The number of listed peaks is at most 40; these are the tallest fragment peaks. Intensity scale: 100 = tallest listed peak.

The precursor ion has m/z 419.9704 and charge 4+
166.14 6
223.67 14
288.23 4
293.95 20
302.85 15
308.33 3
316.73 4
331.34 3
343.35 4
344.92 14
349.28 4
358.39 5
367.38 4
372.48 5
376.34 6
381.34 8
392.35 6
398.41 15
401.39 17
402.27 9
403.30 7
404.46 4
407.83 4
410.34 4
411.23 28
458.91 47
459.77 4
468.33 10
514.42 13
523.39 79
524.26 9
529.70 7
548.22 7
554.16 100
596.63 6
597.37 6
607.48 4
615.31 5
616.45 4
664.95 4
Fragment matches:
331.34: y2 +RR
223.67: y3 2+ +D
344.92: y5 2+ +LE
401.39: y6 2+ +I
458.91: y7 2+ +D
523.39: y8 2+ +E
398.41: y9 3+ +F
381.34: b6 2+
514.42: y8-H2O 2+
615.31: b5-NH3
468.33: b4-NH3 or y11-H2O 3+
Proposed sequence: QKDIFEDILEDRR - confident
Monoisotopic mass: 1675.8529 Da
Bonds covered: 7 of 12
Measured neutral mass: 1675.852 Da

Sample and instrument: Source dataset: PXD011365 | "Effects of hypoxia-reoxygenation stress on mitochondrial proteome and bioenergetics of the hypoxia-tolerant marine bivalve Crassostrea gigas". Sampled organism(s): Magallana gigas. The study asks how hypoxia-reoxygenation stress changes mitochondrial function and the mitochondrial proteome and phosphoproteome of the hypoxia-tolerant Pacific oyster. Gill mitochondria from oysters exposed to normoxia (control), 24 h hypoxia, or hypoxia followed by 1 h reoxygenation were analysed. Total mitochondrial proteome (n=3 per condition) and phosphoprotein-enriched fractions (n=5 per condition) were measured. Conditions of this sample: material: gill mitochondria; extract: phosphoprotein-enriched mitochondrial proteins. enzyme=trypsin. Fragments were measured at unit resolution, so match them within 0.5 m/z.